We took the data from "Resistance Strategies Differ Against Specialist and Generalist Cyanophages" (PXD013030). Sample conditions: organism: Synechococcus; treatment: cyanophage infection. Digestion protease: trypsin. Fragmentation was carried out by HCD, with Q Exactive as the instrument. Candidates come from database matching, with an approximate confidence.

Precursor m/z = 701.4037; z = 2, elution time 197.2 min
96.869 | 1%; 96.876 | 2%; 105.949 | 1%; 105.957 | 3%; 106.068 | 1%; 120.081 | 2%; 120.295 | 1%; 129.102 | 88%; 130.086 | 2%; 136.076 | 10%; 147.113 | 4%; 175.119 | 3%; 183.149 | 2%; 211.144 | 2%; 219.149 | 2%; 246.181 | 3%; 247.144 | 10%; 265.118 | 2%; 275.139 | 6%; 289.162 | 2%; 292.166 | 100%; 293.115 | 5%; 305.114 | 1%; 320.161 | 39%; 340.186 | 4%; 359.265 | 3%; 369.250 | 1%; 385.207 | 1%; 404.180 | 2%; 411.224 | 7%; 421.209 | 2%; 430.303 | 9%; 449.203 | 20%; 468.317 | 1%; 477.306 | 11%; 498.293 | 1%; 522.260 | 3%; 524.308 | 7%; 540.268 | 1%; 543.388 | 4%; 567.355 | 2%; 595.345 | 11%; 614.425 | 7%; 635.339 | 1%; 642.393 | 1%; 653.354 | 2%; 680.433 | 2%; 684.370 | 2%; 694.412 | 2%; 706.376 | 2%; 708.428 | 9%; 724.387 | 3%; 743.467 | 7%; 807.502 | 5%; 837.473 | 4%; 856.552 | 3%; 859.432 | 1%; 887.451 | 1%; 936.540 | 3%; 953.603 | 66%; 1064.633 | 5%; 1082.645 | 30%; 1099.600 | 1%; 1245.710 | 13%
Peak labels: 129.10 [a1]; 130.09 [y1-NH3]; 136.08 [immonium Y]; 147.11 [y1]; 183.15 [internal PL-CO]; 211.14 [internal PL]; 246.18 [y2]; 265.12 [internal YE-CO]; 292.17 [a2]; 293.12 [internal YE]; 320.16 [b2]; 340.19 [internal EPL]; 359.27 [y3]; 369.25 [internal AIAL]; 385.21 [internal EAIA]; 411.22 [internal PLEA]; 421.21 [a3]; 430.30 [y4]; 449.20 [b3]; 477.31 [y9++]; 524.31 [internal PLEAI]; 543.39 [y5]; 595.35 [internal PLEAIA]; 614.43 [y6]; 743.47 [y7]; 856.55 [y8]; 953.60 [y9]; 1064.63 [y10-H2O]; 1082.65 [y10]; 1245.71 [y11]
Peptide: [Carbamidomethyl]-VYEPLEAIALVK (prob. 85%); or something unlisted (prob. 15%)
Calculated monoisotopic mass: 1400.7915 Da | Precursor mass error: +0.9 ppm | Explained intensity: 85% | Measured neutral mass: 1400.793 Da